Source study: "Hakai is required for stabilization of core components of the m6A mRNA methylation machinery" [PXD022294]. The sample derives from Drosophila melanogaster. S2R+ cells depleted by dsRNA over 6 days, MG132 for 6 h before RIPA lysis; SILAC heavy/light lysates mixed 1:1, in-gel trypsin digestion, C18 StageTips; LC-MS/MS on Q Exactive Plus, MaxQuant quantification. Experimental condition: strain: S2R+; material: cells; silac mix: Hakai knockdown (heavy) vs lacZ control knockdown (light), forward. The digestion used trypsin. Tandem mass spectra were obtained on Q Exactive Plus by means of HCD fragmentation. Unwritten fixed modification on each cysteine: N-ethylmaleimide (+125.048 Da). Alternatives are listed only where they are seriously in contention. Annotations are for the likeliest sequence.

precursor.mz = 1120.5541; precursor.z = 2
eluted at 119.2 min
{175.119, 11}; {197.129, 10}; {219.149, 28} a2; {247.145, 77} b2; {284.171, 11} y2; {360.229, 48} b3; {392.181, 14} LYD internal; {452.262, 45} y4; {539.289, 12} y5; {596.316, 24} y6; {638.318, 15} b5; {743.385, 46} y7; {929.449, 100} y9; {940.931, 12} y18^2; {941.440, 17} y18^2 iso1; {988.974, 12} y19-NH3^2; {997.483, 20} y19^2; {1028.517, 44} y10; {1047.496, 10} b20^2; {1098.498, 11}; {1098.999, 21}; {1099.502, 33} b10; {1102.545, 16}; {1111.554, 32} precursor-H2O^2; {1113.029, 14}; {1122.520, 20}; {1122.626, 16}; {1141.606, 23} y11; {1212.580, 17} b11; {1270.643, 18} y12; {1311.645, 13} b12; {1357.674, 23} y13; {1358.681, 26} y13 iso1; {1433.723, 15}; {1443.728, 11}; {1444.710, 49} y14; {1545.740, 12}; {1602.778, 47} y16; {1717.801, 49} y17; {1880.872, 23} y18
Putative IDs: {"VFLYDGTSSELVGEFGSPAHK": 0.99}
Molecular formula: C102H150N24O33; Monoisotopic mass: 2239.0797 Da; Share of listed intensity explained: 85%; Cleavages seen: 16 of 20; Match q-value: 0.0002